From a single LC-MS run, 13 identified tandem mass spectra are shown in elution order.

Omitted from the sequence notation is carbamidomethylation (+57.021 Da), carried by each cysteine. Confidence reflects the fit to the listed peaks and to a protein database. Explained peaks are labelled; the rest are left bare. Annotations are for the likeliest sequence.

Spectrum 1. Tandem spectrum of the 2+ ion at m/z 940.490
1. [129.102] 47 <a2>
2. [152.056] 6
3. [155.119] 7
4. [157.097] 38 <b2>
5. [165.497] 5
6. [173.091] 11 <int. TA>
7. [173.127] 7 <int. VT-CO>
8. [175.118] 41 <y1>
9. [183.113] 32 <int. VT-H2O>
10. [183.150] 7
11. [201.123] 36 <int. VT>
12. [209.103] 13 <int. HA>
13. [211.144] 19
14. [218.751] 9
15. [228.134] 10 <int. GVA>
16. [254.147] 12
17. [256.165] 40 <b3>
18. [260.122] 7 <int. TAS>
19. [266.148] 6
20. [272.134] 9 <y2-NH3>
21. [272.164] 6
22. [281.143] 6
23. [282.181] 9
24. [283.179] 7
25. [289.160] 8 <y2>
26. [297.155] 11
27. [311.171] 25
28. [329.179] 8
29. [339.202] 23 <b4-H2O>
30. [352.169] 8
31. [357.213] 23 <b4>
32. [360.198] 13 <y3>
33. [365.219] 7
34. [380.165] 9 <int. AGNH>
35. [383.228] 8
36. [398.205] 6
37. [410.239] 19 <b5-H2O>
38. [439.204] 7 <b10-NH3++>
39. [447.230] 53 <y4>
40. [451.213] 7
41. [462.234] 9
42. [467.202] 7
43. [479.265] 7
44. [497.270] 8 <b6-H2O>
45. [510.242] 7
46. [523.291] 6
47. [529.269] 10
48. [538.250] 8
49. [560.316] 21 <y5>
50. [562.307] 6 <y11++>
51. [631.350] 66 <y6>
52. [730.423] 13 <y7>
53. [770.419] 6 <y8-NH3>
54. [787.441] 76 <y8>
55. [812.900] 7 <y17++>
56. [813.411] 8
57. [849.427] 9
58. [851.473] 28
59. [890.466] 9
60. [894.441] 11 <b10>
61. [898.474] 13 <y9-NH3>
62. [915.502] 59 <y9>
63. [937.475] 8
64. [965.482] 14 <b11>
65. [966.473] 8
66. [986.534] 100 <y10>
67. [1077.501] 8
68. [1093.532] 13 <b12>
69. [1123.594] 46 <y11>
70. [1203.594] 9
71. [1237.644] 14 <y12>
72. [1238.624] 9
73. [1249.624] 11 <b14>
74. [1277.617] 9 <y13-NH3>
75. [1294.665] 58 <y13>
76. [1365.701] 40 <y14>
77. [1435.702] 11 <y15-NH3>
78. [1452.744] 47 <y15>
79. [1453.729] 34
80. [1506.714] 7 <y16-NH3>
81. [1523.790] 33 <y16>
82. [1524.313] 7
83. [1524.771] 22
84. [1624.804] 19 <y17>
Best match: GVVTASAGNHAQGVALSANR [0.99]

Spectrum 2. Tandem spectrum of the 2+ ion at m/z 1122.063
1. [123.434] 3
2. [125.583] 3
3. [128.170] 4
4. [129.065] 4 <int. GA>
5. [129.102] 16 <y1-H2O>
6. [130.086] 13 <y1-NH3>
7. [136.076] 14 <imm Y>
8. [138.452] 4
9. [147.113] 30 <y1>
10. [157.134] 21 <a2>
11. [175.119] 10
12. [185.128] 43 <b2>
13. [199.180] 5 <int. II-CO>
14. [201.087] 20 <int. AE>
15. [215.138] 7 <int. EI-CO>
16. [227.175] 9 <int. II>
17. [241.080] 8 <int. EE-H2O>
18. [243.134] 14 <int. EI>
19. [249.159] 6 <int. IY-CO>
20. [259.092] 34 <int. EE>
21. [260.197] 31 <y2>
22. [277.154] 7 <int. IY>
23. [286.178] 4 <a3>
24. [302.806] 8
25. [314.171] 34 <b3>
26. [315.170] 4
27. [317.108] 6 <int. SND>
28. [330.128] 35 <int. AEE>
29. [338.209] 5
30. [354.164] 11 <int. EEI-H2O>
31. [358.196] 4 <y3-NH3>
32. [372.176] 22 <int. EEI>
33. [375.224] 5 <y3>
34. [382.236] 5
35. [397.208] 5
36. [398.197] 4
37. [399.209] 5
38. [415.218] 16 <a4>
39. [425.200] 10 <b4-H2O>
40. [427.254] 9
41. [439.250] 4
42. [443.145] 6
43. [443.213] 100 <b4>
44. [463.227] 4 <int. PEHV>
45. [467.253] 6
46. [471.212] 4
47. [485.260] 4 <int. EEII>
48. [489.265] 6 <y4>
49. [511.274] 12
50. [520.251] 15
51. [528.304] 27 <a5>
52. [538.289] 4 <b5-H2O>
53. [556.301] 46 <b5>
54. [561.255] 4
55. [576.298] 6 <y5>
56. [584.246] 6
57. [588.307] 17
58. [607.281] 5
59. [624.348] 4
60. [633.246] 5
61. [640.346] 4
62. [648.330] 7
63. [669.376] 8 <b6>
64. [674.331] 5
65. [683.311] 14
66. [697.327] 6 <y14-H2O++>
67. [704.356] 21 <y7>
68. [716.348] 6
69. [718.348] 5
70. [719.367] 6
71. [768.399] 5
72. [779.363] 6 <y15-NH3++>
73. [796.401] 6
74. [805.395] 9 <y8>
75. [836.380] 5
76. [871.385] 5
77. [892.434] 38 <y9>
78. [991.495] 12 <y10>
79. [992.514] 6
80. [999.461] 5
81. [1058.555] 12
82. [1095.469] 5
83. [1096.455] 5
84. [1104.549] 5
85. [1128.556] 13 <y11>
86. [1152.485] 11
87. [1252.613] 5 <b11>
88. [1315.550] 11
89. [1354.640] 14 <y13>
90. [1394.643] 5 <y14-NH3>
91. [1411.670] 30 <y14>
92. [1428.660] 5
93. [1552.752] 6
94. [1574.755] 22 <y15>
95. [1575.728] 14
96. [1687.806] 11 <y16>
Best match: LAEEIIYGPEHVSTGASNDIK [0.99]

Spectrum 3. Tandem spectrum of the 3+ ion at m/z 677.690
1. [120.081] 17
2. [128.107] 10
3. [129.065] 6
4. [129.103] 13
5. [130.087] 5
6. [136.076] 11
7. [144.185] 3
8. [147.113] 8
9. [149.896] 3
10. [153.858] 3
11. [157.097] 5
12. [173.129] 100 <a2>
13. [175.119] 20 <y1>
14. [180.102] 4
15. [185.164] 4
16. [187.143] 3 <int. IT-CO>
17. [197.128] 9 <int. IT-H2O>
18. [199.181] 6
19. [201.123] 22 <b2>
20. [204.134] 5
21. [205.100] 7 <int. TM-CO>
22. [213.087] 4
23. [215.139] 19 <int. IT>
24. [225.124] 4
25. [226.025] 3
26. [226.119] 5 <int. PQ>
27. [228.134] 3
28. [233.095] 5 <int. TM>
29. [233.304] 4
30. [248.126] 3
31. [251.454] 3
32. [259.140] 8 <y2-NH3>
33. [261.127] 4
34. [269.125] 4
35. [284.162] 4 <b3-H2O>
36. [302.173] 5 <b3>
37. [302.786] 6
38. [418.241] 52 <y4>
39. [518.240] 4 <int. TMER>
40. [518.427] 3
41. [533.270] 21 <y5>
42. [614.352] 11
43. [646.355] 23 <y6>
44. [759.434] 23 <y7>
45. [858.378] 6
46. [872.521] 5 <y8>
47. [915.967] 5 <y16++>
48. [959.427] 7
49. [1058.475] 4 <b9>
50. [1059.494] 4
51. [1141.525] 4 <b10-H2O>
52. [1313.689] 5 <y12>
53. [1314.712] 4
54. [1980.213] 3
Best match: SITMERPQDTIILDAATR [0.99]

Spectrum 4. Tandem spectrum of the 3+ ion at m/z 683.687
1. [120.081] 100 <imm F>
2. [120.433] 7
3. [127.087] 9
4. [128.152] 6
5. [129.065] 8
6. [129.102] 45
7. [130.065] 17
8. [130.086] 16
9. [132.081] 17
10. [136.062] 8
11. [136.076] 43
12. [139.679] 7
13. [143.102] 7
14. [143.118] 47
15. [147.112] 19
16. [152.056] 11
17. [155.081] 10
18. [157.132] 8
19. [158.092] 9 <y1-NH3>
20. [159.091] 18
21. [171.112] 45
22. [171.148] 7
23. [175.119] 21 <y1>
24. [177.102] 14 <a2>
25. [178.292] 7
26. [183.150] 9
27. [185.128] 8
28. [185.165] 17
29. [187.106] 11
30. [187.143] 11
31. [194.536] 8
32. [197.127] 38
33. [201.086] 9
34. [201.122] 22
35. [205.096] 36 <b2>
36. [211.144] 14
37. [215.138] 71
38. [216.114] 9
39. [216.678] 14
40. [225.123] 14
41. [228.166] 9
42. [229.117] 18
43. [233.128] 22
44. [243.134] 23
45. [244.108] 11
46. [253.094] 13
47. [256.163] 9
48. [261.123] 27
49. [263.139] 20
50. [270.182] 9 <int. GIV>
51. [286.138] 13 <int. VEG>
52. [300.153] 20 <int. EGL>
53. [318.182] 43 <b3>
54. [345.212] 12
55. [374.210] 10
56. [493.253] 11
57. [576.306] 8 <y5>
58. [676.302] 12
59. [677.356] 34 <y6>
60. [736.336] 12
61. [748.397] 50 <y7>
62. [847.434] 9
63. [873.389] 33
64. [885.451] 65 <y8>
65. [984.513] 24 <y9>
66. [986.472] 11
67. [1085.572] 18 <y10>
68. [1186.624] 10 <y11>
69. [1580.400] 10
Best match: FGIVEGLM(ox)TTVHATTATQR [0.99]

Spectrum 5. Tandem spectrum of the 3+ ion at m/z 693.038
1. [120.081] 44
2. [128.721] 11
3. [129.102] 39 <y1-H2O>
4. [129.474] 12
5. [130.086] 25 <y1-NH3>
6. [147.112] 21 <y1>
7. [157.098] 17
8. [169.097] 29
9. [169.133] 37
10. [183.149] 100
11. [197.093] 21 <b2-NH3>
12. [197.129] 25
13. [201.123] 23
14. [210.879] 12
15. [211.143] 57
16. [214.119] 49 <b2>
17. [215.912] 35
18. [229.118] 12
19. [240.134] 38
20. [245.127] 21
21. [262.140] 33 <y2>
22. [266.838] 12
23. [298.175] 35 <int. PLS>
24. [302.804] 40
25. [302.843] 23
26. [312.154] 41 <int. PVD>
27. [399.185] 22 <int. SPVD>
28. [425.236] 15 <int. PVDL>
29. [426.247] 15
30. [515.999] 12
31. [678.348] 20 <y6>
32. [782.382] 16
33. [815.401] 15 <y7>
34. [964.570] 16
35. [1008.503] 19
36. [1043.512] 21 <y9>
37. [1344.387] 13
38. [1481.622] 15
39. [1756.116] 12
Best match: VNPLSPVDLVIDHSVMVDK [0.90]

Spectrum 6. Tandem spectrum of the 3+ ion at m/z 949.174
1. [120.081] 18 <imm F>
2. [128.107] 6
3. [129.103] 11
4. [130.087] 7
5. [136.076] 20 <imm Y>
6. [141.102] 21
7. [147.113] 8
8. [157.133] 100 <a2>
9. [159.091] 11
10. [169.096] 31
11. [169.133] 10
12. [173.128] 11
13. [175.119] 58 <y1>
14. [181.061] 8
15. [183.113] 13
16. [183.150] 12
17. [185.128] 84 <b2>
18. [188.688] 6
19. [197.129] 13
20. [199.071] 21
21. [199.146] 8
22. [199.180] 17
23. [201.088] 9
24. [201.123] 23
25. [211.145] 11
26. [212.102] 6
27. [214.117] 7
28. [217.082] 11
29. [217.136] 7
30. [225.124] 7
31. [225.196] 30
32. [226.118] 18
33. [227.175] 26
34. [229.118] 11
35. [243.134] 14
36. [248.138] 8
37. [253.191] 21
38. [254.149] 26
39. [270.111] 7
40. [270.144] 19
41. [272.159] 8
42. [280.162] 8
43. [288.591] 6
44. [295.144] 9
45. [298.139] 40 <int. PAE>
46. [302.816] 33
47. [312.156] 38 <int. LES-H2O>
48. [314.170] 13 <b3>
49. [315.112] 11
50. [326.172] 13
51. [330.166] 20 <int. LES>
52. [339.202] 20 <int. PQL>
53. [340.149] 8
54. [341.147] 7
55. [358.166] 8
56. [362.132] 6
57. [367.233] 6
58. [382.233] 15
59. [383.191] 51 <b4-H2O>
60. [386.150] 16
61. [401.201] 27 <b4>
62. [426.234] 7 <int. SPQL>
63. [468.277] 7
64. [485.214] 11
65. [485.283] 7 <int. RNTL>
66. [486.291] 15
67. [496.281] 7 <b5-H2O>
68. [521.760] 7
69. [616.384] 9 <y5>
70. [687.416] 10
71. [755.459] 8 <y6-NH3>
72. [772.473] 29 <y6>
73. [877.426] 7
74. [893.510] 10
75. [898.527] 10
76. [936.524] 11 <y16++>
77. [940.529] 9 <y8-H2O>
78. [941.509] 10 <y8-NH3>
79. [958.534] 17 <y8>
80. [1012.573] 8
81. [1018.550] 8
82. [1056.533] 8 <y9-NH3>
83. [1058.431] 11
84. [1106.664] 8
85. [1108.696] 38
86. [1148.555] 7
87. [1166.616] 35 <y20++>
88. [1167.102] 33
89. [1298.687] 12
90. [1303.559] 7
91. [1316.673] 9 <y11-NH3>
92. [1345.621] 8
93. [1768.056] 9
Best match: ALESLPAEYSPQLLFLDADRNTLIR [0.90]

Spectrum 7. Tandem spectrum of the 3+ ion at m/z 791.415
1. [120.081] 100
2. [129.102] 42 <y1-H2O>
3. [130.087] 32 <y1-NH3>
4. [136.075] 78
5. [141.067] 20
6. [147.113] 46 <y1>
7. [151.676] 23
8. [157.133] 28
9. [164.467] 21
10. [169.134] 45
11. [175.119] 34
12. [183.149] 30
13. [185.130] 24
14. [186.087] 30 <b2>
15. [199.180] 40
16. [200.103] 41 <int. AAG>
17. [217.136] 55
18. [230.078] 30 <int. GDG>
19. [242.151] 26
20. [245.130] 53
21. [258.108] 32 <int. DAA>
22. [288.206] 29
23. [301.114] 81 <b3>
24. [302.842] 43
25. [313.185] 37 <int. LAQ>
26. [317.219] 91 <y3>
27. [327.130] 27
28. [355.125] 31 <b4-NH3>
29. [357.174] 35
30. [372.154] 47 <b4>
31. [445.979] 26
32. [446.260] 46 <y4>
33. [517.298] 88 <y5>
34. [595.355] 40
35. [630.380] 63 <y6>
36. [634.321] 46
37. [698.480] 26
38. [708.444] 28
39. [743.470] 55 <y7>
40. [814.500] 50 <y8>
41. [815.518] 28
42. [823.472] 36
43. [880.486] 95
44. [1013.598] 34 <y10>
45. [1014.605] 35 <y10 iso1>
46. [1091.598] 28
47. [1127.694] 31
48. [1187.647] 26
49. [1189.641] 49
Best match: ANDAAGDGTTTATVLAQAIIAEGLK [0.90]

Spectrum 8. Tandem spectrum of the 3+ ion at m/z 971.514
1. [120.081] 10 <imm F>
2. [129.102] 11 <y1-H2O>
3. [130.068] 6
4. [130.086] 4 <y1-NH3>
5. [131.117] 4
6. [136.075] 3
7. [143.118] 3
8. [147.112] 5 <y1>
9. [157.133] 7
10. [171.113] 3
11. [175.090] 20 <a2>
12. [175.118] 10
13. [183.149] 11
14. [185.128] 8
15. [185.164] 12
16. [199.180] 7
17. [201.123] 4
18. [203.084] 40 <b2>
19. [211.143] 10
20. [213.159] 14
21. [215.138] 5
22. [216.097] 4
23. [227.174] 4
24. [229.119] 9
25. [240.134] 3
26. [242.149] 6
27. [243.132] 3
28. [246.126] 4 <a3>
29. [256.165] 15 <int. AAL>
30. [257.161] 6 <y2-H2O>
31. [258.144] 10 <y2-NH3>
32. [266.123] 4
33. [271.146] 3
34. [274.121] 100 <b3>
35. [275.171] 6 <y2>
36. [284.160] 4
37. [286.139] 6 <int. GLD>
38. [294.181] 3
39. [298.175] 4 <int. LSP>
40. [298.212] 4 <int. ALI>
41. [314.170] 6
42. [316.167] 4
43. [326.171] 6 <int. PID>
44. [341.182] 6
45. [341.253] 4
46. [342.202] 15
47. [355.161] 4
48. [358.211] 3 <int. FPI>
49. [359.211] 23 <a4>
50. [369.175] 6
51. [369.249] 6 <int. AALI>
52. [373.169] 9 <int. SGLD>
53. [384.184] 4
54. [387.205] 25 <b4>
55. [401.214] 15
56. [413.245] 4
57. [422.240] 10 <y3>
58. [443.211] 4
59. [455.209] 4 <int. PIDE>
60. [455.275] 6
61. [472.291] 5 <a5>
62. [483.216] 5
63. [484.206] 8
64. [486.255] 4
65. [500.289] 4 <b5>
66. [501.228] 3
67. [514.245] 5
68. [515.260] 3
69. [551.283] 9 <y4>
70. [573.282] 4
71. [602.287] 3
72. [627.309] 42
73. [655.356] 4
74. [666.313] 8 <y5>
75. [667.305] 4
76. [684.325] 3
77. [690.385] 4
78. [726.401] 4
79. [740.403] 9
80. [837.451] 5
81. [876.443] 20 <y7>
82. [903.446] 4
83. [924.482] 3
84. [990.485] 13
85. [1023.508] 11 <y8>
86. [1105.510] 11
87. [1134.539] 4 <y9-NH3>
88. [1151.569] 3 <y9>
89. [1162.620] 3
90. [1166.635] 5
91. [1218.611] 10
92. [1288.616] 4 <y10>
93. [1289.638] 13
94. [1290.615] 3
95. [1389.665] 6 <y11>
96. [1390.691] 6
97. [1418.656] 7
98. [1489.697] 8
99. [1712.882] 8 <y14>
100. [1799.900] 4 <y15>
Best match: MAALIQSGLDLSPIITHQFPIDEFQK [0.99]
Likely also present: IVELAEALDSYIPEPER, 2+, precursor 972.50. Ions: y1 175.118, b2 213.159, b3 342.202, y3 401.214, y5 627.309, b7 726.401, y8 990.485, y9 1105.510, y11 1289.638

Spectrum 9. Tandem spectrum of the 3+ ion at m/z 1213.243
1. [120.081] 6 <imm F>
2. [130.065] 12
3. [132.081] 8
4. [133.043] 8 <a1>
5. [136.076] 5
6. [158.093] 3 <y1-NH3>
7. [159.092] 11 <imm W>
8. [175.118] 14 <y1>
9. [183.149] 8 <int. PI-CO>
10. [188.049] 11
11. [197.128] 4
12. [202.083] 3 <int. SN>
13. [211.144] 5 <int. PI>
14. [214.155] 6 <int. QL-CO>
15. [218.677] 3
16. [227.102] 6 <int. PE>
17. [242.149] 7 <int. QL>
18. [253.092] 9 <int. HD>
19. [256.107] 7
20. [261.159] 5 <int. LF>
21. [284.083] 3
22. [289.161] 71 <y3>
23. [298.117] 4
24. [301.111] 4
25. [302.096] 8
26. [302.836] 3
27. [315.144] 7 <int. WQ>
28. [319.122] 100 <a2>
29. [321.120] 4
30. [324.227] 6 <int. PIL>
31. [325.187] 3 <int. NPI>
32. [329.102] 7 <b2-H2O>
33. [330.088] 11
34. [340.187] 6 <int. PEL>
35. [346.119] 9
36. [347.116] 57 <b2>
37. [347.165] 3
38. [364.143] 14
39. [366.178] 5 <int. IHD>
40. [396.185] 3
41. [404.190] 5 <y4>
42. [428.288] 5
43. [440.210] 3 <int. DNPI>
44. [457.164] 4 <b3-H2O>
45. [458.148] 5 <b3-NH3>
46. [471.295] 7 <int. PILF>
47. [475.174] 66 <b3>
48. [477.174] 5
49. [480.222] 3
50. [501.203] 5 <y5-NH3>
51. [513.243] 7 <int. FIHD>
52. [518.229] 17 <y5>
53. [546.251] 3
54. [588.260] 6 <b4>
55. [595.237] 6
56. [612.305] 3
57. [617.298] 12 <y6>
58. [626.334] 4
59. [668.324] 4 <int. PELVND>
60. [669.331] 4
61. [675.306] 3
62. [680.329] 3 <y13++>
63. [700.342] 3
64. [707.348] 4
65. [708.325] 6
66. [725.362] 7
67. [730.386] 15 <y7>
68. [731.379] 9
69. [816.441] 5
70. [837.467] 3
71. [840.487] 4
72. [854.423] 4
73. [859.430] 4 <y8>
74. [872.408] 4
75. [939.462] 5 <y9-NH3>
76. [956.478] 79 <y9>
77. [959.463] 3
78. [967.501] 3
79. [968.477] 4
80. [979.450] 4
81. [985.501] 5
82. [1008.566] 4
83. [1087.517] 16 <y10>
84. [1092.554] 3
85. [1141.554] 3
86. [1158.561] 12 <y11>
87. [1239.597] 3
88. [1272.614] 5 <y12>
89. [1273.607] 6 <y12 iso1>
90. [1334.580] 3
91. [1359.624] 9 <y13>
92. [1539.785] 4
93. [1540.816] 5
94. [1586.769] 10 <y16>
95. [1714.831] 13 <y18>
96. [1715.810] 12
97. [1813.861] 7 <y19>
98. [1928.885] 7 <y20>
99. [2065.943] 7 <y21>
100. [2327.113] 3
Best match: CWQLGDDNPILFIHDVGAGGLSNAMPELVNDGGR [0.99]

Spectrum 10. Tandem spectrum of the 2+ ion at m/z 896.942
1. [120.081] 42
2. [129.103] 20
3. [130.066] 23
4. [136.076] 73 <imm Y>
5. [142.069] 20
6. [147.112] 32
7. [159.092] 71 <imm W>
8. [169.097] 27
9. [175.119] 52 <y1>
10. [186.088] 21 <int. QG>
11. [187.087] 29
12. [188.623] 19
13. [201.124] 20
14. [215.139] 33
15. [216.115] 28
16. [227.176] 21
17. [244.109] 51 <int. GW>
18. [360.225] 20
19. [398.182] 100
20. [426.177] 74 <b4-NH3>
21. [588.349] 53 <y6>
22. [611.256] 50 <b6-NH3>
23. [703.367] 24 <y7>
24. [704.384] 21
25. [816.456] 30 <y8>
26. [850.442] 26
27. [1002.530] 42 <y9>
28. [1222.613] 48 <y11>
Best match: QAGWQGYWIDAASALR [0.90]

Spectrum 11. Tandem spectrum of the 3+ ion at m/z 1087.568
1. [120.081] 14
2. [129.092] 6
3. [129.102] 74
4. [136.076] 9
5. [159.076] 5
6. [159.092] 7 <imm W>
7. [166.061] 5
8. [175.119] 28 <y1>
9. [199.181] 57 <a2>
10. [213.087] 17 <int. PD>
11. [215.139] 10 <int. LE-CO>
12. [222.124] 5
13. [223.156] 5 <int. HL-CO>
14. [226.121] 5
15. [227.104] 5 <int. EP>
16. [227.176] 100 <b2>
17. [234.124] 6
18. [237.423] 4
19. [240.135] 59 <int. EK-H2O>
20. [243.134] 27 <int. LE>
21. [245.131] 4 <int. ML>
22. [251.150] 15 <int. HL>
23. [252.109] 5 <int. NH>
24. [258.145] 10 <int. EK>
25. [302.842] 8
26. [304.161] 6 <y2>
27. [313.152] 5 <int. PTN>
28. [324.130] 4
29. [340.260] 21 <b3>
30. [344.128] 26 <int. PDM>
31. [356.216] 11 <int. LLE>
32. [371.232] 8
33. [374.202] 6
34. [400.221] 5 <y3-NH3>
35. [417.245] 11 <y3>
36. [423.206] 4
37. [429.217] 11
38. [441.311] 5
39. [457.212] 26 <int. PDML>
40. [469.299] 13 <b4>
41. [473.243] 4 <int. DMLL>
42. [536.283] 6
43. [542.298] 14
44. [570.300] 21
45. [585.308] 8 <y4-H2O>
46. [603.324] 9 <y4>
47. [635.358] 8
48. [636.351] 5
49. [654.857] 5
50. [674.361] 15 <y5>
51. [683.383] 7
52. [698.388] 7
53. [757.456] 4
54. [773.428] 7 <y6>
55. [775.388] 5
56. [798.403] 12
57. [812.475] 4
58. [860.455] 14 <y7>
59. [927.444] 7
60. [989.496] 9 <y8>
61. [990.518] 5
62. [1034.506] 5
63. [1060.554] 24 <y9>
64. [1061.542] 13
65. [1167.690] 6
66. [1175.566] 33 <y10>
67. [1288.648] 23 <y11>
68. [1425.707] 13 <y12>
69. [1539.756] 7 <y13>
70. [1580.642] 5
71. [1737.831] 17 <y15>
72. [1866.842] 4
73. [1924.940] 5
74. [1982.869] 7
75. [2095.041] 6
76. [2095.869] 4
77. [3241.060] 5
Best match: LLLEKPDMLLLDEPTNHLDAESVAWLER [0.99]

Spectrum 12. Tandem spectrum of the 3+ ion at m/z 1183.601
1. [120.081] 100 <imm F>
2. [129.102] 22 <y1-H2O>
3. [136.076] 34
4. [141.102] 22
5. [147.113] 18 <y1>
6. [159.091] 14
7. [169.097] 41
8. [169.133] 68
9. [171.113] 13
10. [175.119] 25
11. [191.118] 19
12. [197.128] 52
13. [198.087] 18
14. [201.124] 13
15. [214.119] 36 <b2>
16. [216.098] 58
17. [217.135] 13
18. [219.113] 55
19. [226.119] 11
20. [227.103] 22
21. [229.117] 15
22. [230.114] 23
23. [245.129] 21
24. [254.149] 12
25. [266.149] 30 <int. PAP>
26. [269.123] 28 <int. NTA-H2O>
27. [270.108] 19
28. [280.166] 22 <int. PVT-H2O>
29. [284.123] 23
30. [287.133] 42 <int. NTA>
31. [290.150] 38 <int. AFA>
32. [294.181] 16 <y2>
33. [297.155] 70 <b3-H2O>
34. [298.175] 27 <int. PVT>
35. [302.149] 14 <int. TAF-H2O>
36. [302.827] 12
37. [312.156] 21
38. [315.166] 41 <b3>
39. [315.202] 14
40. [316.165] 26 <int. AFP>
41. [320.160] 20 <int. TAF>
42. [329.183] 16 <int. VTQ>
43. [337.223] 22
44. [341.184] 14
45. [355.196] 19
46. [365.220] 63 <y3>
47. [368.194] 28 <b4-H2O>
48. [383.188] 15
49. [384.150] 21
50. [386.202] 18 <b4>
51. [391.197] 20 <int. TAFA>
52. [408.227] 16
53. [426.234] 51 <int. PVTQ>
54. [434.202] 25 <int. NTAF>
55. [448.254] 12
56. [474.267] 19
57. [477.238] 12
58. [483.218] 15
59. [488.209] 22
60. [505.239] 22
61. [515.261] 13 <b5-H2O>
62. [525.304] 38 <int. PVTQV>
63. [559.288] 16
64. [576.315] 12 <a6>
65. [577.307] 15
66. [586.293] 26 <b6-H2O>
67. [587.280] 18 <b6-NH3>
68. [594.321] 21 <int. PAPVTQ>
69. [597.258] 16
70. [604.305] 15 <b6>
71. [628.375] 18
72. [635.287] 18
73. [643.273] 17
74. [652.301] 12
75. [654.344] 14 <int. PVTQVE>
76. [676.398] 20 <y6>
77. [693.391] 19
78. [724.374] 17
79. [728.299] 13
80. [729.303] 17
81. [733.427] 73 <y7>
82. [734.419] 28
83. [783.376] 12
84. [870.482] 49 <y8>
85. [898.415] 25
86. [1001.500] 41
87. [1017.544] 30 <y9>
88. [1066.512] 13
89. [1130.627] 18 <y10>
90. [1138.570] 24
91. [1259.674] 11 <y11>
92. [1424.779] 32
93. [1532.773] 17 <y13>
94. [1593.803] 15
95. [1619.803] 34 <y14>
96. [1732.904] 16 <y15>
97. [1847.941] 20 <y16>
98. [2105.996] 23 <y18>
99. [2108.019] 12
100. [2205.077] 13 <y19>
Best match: VNTAFAFPAPVTQVEEDISCLELFHGPTLAFK [0.99]

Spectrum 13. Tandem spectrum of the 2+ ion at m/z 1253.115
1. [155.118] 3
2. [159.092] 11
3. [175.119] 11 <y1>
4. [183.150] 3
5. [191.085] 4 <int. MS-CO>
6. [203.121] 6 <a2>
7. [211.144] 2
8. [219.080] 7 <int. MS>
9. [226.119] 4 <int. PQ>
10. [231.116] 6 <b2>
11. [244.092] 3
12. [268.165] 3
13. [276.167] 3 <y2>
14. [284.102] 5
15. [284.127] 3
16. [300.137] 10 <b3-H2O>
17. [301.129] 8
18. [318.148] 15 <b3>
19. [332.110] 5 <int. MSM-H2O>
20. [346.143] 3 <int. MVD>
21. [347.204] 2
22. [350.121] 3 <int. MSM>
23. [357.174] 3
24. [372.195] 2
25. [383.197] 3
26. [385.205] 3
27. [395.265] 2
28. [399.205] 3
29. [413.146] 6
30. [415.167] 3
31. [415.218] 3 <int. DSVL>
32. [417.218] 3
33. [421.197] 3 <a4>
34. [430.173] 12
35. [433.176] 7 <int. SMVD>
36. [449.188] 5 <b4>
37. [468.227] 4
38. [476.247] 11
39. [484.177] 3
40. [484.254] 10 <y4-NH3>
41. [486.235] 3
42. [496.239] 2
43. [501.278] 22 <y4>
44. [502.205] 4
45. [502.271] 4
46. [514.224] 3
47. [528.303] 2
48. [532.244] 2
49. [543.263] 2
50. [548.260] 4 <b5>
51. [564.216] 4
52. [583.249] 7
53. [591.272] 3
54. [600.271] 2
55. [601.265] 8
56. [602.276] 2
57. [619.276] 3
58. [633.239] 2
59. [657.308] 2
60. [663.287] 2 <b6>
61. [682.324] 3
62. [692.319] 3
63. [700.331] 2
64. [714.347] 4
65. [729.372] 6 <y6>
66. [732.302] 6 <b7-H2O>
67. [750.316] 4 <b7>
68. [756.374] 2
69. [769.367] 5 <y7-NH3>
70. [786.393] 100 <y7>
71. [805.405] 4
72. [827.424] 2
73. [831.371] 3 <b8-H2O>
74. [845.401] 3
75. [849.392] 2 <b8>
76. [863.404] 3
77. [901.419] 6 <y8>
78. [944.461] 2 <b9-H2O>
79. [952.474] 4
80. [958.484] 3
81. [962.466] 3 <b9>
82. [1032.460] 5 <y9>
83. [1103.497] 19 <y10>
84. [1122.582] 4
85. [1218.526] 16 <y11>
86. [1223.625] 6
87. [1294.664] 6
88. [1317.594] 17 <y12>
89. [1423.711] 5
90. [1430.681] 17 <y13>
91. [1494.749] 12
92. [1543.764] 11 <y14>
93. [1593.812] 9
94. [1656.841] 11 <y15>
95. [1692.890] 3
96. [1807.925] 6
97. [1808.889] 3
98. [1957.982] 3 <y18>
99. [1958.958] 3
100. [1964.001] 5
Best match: VMSMVDSVLLLVDAMDGPMPQTR [0.99]
Likely also present: WNEIGVDVVAEATGLFLTDETAR, 2+, precursor 1253.62. Ions: b2 301.129, y3 347.204, b3 430.173, y4 476.247, y5 591.272, y6 692.319, y7 805.405, y8 952.474, y10 1122.582, y11 1223.625, y12 1294.664, y13 1423.711, y14 1494.749, y15 1593.812, y16 1692.890, y19 1964.001

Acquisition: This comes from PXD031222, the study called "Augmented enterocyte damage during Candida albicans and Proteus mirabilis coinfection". The study's record names Candida albicans and Proteus mirabilis HI4320. Conditions of this sample: strain: HI4320; medium: KBM cell culture medium; treatment: none (unconditioned medium); time: 5 h. The protease here was trypsin. Analysis was carried out on Q Exactive HF.